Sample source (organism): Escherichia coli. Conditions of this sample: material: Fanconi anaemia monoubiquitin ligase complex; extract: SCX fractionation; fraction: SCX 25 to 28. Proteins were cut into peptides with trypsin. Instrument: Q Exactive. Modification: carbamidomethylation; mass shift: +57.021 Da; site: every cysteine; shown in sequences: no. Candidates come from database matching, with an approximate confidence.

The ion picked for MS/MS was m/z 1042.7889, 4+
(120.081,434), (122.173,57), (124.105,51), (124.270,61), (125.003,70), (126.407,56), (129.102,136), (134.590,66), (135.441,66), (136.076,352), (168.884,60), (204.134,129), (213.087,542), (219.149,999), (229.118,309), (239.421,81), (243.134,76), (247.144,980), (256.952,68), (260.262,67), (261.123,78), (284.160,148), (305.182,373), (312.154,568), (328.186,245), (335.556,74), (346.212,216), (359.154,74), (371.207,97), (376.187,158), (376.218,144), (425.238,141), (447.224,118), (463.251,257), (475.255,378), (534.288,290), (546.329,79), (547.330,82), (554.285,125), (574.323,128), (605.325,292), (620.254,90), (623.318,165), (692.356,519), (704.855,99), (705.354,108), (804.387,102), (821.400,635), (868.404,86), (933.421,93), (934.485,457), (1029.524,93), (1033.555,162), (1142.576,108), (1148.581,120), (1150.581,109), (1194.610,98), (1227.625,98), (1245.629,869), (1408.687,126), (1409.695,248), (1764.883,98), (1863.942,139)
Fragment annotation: 204.134: y2+ +GK, 305.182: y3+ +T, 376.218: y4+ +A, 463.251: y5+ +S, 534.288: y6+ +A, 605.325: y7+ +A, 692.356: y8+ +S, 821.400: y9+ +E, 934.485: y10+ +I, 1033.555: y11+ +V, 1148.581: y12+ +D, 1245.629: y13+ +P, 623.318: y13++, 1408.687: y14+ +Y, 704.855: y14++, 247.144: b2+ +VF, 346.212: b3+ +V, 475.255: b4+ +E, 574.323: b5+ +V, 129.102: y1-H2O+, 1227.625: y13-H2O+, 219.149: a2+, 546.329: a5+, 213.087: internal-PD, 229.118: internal-VE, 243.134: internal-LE, 261.123: internal-YP, 312.154: internal-PDV, 328.186: internal-VEV, 359.154: internal-ESAA, 371.207: internal-WLA, 376.187: internal-FVE, 425.238: internal-PDVI, 554.285: internal-PDVIE, 120.081: F immonium, 136.076: Y immonium, 705.354: y14++ 13C
Interpretation: VFVEVFDEEALKLEDVKWLAQGTIYPDVIESAASATGK
How sure: 90%
Alternative assignments: none
Calculated mass: 4167.1304 Da; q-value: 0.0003; Source protein: GMP synthase [glutamine-hydrolyzing] (guaA, P64295); Taxon: Escherichia coli